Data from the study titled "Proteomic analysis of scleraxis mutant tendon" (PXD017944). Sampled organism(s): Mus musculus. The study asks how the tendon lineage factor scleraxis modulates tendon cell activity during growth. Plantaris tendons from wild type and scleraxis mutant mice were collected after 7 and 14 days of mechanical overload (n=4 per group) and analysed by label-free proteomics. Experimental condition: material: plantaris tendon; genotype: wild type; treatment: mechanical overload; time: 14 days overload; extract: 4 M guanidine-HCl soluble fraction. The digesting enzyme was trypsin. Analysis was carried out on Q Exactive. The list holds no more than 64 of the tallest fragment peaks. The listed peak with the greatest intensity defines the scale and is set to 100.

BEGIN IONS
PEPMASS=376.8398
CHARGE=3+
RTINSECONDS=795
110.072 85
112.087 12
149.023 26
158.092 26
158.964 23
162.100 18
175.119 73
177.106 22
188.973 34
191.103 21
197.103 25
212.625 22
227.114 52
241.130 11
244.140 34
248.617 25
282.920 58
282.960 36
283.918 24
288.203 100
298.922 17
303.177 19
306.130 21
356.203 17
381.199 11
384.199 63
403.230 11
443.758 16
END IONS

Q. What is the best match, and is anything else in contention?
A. {"SRHDDDDIR": "99%"}

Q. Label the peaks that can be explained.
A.
* 175.119 = y(1)
* 288.203 = y(2)
* 403.230 = y(3)
* 244.140 = b(2)
* 381.199 = b(3)
* 191.103 = b(3)++
* 248.617 = b(4)++
* 306.130 = b(5)++
* 158.092 = y(1)-NH3
* 227.114 = b(2)-NH3
* 110.072 = H immonium
* 112.087 = R-NH3 immonium

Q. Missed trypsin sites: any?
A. Total missed: 1 (after R2).